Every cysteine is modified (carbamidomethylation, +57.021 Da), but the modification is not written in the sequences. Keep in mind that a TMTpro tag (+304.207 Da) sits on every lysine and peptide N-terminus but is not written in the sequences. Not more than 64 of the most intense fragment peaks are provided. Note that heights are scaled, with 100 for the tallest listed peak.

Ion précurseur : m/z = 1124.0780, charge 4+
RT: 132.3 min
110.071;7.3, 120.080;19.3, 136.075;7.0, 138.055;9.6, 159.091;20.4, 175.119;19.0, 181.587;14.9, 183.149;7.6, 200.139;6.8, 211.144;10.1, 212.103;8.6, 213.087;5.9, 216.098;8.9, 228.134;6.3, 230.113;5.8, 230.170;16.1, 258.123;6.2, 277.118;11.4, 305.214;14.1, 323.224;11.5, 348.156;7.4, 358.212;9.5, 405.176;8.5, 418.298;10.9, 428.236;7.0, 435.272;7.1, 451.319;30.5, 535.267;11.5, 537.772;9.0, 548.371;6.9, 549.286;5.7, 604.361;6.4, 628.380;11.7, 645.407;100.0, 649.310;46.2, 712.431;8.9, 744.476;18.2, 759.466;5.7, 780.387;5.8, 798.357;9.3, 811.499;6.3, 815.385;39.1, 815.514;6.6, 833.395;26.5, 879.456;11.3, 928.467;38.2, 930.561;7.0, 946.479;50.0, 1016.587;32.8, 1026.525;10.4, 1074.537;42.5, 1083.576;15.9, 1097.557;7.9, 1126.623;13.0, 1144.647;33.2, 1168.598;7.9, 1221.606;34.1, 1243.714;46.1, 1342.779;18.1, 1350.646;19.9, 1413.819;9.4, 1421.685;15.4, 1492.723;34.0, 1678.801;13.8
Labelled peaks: imm. F 120.080; imm. W 159.091; y1+ 175.119; internal PL-CO 183.149; internal NI-CO 200.139; internal PL 211.144; internal NP 212.103; internal TN 216.098; internal NI 228.134; internal QT 230.113; internal AW 258.123; internal FE 277.118; intact tag 305.214; internal FEA 348.156; internal PLF 358.212; internal QFE 405.176; y3+ 435.272; b2+ 535.267; y5-NH3+ 628.380; y5+ 645.407; b3+ 649.310; y6+ 744.476; b5-H2O+ 815.385; y7+ 815.514; b5+ 833.395; b6-H2O+ 928.467; b6+ 946.479; y9+ 1016.587; b7+ 1074.537; y10+ 1144.647; b8+ 1221.606; y11+ 1243.714; y12+ 1342.779; b9+ 1350.646; y13+ 1413.819; b10+ 1421.685; b11+ 1492.723; b12+ 1678.801
Peptide: DDNPSLQFEAAWALTNIASGTSEQTQAVVQSNAVPLFLR, 0.99
Modified residues: only the fixed ones; Error: -0.1 ppm; Share of listed intensity explained: 76%; Cleavages seen: 20 of 38; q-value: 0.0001; Protein match: Importin subunit alpha-3 (Kpna4, O35343); Order taken from the database: D1-D2, P4-S5, A13-Q26, S31-N32, P35-L36, F37-L38

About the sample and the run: Sample organism: Mus musculus. Recorded for this sample: material: chondrocytes; extract: total protein (unenriched); fraction: 08. Proteolysis was carried out with trypsin. The data come from Orbitrap Fusion Lumos.